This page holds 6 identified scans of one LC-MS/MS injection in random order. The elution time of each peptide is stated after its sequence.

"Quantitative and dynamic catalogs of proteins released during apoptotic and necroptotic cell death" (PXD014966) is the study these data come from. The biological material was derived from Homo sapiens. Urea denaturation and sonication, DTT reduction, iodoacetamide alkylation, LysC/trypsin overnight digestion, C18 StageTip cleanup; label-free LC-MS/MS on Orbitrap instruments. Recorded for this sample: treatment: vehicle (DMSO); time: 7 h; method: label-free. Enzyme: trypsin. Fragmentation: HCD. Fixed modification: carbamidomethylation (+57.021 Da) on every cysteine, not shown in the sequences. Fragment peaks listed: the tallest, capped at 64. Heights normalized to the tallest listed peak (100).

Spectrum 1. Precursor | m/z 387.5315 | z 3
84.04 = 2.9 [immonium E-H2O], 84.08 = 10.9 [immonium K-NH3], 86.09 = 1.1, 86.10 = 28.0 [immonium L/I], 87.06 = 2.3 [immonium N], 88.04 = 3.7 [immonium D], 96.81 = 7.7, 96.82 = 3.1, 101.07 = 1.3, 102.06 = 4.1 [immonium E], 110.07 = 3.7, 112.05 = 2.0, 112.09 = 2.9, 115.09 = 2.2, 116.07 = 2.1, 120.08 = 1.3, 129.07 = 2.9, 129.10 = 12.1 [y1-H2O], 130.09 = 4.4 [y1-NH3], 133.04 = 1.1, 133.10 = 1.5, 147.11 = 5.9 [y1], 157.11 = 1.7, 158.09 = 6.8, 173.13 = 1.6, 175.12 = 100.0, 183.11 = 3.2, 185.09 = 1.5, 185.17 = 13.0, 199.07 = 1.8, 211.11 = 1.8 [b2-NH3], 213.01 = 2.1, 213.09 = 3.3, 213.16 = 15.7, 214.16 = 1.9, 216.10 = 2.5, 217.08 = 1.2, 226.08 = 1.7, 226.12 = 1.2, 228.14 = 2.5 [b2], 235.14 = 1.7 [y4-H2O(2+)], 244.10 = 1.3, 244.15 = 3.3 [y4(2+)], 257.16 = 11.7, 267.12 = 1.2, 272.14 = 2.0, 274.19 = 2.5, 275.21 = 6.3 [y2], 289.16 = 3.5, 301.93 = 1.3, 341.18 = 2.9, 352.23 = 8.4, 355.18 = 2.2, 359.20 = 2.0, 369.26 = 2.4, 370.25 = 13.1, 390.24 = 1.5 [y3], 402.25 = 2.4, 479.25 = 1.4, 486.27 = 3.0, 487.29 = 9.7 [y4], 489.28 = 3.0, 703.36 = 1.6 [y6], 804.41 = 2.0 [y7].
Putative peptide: LNETTDPDKK, 99%
Elution time: 10.5 minutes

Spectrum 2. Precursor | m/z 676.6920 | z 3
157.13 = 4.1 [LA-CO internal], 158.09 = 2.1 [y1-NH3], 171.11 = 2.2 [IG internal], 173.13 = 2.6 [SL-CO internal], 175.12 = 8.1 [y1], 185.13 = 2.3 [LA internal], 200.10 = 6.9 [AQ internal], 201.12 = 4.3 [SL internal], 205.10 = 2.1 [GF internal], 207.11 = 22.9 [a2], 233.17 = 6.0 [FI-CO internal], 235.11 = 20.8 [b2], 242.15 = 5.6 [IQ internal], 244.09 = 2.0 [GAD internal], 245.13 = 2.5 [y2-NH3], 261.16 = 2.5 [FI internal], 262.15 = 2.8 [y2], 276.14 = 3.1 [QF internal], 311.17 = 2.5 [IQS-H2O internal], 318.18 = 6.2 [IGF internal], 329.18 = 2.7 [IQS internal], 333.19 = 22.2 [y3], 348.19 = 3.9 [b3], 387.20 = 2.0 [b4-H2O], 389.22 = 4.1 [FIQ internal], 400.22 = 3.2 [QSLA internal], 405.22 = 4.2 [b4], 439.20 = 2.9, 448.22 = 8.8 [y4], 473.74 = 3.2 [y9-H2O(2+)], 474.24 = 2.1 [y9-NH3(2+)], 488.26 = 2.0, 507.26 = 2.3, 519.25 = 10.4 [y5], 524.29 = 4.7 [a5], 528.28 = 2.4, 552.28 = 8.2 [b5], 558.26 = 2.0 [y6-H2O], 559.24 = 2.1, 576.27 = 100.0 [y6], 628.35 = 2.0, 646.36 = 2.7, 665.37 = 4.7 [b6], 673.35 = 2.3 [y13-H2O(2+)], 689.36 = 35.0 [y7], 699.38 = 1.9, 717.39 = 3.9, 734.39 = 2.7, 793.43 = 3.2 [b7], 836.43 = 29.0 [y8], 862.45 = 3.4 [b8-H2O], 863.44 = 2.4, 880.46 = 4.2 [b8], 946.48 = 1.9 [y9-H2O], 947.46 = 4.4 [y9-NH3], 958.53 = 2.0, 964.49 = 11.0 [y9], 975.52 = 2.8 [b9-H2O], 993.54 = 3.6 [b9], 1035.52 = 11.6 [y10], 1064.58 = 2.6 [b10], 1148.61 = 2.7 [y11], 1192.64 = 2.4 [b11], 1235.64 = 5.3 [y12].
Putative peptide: AYIGFIQSLAQFLGADASR, 99%
Elution time: 99.0 minutes

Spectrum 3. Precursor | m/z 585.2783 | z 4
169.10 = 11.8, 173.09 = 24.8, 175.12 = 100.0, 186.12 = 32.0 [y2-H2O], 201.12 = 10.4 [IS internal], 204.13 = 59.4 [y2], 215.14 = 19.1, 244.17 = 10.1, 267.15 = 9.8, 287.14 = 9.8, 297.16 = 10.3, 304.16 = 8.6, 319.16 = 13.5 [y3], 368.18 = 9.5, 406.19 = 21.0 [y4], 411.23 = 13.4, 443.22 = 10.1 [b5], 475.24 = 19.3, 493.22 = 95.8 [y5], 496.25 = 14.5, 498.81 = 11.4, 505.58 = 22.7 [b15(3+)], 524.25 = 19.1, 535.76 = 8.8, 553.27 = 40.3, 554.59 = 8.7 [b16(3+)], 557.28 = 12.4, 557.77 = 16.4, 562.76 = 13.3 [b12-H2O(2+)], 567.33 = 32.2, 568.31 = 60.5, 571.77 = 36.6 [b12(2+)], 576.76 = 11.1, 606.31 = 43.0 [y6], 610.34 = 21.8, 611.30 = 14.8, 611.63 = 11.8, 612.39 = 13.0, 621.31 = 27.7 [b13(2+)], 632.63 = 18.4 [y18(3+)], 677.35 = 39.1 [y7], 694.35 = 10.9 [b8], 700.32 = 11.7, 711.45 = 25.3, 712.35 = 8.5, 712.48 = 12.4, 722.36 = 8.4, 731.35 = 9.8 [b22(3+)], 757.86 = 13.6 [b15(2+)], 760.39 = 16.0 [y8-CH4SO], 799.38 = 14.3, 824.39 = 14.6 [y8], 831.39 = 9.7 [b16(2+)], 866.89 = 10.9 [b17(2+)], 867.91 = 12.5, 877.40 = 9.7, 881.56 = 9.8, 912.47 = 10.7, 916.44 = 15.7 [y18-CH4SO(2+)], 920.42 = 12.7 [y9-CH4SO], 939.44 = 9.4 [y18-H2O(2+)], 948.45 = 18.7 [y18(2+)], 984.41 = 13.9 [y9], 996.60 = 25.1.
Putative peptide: GAEGKPPGHSSHVLCM[+15.9949]AISSDGK, 99%
Elution time: 26.9 minutes

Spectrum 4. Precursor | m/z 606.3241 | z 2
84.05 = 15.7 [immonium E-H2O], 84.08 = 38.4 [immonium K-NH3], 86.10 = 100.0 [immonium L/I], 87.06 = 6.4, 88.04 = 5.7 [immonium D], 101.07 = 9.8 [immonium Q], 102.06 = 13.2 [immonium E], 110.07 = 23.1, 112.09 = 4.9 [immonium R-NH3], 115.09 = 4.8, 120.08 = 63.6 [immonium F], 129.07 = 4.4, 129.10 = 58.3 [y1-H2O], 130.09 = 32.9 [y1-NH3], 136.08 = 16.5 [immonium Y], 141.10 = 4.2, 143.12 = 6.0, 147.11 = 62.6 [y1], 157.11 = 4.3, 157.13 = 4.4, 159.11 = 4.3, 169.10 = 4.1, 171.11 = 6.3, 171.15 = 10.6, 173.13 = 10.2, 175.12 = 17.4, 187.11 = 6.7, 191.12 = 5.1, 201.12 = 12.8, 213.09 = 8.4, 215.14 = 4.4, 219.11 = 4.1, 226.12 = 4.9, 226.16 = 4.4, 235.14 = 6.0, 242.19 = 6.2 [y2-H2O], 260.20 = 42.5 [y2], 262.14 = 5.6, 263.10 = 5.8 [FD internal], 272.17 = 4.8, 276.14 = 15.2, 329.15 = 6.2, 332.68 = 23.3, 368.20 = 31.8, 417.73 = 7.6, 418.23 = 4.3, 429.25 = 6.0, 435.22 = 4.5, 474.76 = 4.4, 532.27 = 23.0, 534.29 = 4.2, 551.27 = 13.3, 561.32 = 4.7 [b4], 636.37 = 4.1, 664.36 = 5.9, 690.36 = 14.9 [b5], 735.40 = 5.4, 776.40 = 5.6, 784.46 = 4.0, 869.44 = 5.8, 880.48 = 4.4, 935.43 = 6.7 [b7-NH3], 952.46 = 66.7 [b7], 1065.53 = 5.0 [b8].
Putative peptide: RQLYEFDIK, 99%
Elution time: 51.1 minutes

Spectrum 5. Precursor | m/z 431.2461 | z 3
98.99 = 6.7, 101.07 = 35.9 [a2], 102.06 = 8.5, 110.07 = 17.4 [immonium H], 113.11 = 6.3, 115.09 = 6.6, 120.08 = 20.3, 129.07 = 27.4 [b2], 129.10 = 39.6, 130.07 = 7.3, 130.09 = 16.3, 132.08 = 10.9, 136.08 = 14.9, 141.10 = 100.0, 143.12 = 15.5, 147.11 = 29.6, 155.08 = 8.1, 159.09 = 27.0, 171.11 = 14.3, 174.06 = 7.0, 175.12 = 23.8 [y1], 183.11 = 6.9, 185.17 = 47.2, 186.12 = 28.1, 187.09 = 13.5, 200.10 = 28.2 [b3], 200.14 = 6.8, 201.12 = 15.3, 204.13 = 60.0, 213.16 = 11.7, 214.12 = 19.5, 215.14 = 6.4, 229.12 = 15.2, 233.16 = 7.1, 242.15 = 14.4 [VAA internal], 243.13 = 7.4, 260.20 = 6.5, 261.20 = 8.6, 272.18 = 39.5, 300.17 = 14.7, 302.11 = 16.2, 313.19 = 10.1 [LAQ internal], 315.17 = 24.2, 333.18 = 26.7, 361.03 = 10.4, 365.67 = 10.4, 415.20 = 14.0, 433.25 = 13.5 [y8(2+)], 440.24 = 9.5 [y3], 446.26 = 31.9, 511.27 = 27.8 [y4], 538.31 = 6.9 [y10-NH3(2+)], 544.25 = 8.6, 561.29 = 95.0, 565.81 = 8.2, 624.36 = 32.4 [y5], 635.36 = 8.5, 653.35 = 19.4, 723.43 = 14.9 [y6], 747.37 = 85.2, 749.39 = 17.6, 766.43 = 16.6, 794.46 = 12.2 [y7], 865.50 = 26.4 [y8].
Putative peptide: GAAQVAAVLAQHR, 99%
Elution time: 47.0 minutes

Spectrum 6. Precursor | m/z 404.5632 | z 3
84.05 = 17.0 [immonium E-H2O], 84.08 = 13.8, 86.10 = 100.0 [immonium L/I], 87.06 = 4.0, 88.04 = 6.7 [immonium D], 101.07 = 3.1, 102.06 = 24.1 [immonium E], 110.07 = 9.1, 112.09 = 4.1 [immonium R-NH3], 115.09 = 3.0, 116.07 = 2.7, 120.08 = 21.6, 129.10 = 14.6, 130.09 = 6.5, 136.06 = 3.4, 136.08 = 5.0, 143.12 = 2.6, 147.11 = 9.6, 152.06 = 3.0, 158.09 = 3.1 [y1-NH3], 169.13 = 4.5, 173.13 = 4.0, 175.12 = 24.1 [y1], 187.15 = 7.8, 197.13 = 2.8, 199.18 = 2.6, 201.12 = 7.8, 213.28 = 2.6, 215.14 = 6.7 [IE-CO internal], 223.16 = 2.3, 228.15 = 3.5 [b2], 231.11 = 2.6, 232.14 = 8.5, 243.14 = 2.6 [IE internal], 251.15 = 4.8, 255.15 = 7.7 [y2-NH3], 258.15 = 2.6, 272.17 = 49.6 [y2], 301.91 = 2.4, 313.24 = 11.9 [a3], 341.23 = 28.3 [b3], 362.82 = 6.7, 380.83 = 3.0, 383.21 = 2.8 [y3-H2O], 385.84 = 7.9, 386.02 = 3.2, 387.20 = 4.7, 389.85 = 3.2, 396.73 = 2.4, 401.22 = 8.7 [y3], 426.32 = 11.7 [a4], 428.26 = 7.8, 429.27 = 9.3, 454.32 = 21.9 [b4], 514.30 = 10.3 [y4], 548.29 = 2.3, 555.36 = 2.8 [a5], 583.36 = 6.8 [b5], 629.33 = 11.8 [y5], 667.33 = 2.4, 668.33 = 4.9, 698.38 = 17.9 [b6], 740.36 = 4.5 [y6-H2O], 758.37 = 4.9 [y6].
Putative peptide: RAIIEDLEPR, 99%
Elution time: 47.6 minutes